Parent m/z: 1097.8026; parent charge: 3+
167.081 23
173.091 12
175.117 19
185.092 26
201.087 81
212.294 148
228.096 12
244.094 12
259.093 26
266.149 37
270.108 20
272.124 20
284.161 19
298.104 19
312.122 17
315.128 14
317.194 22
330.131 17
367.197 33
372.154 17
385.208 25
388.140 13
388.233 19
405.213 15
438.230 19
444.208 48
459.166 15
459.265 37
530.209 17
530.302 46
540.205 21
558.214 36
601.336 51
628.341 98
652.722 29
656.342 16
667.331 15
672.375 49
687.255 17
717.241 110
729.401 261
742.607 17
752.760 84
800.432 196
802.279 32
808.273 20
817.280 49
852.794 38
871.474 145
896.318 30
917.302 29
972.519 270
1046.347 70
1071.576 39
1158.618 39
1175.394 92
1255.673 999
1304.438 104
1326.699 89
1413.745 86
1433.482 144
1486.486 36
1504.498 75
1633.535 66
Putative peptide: AAGGDGEEDDEEEEAEASSSAPSVTAAGAAAAAAAR [firm, 99%]
Chemical formula: C129H203N39O62
Calculated mass: 3290.3931 Da
Precursor error: -2.2 ppm
Intensity explained: 81%
Backbone bonds with an ion: 27 of 35
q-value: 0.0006
Organism: Chlamydomonas reinhardtii
Peak annotations:
175.117 → y1
317.194 → y3
388.233 → y4
459.265 → y5
530.302 → y6
601.336 → y7
672.375 → y8
729.401 → y9
800.432 → y10
871.474 → y11
972.519 → y12
1071.576 → y13
1158.618 → y14
1255.673 → y15
628.341 → y15++
1326.699 → y16
1413.745 → y17
372.154 → b5
558.214 → b7
687.255 → b8
802.279 → b9
917.302 → b10
1046.347 → b11
1175.394 → b12
1304.438 → b13
1433.482 → b14
1504.498 → b15
1633.535 → b16
540.205 → b7-H2O
1486.486 → b15-H2O
167.081 → internal-PS-H2O
173.091 → internal-TA
185.092 → internal-PS
201.087 → internal-EA
259.093 → internal-EE
266.149 → internal-PSV-H2O
272.124 → internal-AEA
284.161 → internal-PSV
330.131 → internal-EEA
385.208 → internal-PSVT

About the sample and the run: Sampled organism(s): Chlamydomonas reinhardtii. The peptides come from proteins digested with trypsin. Instrument | Q Exactive HF.